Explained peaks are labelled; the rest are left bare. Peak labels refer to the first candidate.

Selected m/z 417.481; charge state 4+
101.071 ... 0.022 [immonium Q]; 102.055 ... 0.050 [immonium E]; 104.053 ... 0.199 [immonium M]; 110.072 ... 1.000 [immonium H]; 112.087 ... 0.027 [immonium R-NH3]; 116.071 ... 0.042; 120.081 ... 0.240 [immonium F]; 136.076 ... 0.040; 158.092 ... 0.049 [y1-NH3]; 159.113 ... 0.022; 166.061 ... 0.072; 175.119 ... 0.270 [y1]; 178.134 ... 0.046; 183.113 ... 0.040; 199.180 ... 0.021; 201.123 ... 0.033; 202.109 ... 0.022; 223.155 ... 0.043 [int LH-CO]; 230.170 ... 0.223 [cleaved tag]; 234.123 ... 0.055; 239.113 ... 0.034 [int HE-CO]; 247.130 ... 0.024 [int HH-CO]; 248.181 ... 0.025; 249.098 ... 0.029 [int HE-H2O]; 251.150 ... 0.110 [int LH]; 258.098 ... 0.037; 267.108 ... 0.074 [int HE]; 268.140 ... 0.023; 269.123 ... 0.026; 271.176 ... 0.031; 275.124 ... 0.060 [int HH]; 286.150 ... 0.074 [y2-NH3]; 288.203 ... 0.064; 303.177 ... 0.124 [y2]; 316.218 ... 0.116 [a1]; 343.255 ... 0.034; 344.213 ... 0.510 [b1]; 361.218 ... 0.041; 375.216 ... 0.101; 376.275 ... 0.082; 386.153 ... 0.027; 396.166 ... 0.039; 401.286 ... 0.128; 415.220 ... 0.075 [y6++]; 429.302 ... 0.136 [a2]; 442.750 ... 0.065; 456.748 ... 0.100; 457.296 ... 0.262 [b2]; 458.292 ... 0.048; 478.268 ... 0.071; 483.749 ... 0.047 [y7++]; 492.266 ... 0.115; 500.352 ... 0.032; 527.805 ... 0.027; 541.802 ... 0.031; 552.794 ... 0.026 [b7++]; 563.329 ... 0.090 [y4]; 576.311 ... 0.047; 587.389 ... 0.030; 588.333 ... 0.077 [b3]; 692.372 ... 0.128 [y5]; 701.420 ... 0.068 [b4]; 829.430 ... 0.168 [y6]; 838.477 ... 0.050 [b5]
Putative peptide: [TMT6plex]-NLMLHHEFLQR (confidence 99%)
Modifications: a TMT 6/10/11-plex tag on the N-terminus | Molecular formula: C72[13C]4H120N21[15N]O18S | Calculated mass: 1665.8976 Da | Share of listed intensity explained: 73% | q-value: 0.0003 | Protein match: Complement component C8 beta chain (C8B, F1N102) | Measured neutral mass: 1665.895 Da | Order not shown by the fragments: F8-L9

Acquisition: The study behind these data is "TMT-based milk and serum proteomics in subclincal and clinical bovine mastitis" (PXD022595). The origin of the sample is Bos taurus. Recorded for this sample: material: serum. The protease used was trypsin. Instrument used: Q Exactive.